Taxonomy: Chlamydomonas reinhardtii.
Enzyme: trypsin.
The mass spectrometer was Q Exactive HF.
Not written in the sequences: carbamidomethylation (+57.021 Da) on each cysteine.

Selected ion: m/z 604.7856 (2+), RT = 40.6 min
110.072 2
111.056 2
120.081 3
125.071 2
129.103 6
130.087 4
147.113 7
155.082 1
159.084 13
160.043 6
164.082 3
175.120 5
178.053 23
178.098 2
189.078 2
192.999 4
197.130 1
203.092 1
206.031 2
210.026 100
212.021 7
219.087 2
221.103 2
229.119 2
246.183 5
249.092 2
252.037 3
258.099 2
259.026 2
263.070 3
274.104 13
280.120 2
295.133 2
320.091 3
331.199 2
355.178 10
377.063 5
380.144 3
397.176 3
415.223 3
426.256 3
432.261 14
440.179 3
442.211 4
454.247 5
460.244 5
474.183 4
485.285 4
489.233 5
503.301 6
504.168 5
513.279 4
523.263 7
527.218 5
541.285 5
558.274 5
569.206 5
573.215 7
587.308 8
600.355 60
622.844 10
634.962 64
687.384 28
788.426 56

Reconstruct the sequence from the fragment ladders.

Taking the precursor at m/z 604.7856 with its charge of 2+, we get a neutral mass of 1207.557 Da.

y series read C-terminus first; origin at water plus a proton (19.018):
y1 147.113: +128.095 = K
y2 246.183: +99.070 = V
y3 432.261: +186.078 = W
y4 503.301: +71.040 = A
y5 600.355: +97.054 = P
y6 687.384: +87.029 = S
y7 788.426: +101.042 = T
From the last y ion to the whole peptide (MH+): 420.14 = a stretch that the mass alone does not identify

Combined: {420.14}TSPAWVK. These steps give only the mass of each gap.

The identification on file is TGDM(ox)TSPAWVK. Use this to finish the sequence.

- TGDM(ox): calculated 420.131, observed 420.14
Peptide mass: 1207.554 Da (calculated).

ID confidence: 99%
Annotation: 600.355 y5; 788.426 y7; 687.384 y6; 432.261 y3; 274.104 b3; 355.178 int. PAW; 147.113 y1; 129.103 y1-H2O; 503.301 y4; 504.168 b5-H2O; 246.183 y2; 454.247 int. PAWV; 130.087 y1-NH3; 442.211 int. SPAW; 485.285 y4-H2O; 320.091 int. GDM(ox)